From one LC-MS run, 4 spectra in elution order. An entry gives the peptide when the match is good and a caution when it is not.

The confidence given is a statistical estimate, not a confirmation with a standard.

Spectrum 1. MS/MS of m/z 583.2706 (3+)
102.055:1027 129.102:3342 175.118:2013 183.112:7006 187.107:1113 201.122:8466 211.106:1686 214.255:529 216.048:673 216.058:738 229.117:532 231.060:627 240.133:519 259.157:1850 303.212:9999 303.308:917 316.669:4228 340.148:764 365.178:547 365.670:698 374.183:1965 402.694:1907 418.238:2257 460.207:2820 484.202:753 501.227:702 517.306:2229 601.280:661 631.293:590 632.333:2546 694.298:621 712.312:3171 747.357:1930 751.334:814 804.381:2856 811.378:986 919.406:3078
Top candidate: unidentified

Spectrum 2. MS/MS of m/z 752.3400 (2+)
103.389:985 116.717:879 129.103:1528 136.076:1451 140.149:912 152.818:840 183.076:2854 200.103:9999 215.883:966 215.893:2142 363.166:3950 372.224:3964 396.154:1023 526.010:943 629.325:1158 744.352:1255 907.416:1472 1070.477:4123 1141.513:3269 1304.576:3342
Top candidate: AQYAYYDQQ[+0.9840]GPAK (uncertain, 55%); or AQYAYYDQ[+0.9840]QGPAK (uncertain, 45%)
Annotated peaks under the best match:
129.103 y1-H2O
136.076 immonium Y
183.076 b2-NH3
200.103 b2
363.166 b3
372.224 y4
629.325 y6
744.352 y7
907.416 y8
1070.477 y9
1141.513 y10
1304.576 y11

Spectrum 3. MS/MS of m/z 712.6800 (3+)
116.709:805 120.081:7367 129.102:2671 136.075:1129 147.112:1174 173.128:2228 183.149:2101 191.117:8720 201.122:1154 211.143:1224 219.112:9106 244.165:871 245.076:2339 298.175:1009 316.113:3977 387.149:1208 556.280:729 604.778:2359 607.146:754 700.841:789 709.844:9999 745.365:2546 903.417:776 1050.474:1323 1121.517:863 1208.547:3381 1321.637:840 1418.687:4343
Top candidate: AFLDEAAPLSAGSHAE[+14.0157]STGYK (outside chance, 35%); or anything else (favoured, 65%)
Annotated peaks:
120.081 immonium F
129.102 y1-H2O
136.075 immonium Y
147.112 y1
173.128 int. LS-CO
183.149 int. PL-CO
191.117 a2
201.122 int. LS
211.143 int. PL
219.112 b2
245.076 int. DE
298.175 int. PLS
316.113 int. DEA
387.149 int. DEAA
604.778 y12++
700.841 y14-H2O++
709.844 y14++
745.365 y15++
1050.474 y10
1121.517 y11
1208.547 y12
1321.637 y13
1418.687 y14

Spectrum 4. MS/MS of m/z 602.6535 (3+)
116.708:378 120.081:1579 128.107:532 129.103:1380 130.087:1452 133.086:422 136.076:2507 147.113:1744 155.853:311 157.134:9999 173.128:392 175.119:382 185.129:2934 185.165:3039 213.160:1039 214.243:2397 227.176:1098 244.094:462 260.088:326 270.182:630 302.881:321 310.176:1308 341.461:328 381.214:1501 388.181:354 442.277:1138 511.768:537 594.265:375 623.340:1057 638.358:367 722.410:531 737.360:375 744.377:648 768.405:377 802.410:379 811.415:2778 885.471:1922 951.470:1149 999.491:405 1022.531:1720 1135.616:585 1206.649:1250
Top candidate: ALSGDGVALH[+15.9949]FVLEAYK (outside chance, 35%); or anything else (favoured, 65%)
Annotated peaks:
120.081 immonium F
129.103 y1-H2O
130.087 y1-NH3
136.076 immonium Y
147.113 y1
157.134 a2
185.129 b2
185.165 int. VL-CO
213.160 int. VL
260.088 int. SGD
310.176 y2
381.214 y3
511.768 y8++
623.340 y5
722.410 y6
802.410 y15-H2O++
811.415 y15++
1022.531 y8
1135.616 y9
1206.649 y10

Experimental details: The protease here was trypsin. The instrument in this experiment was Q Exactive HF.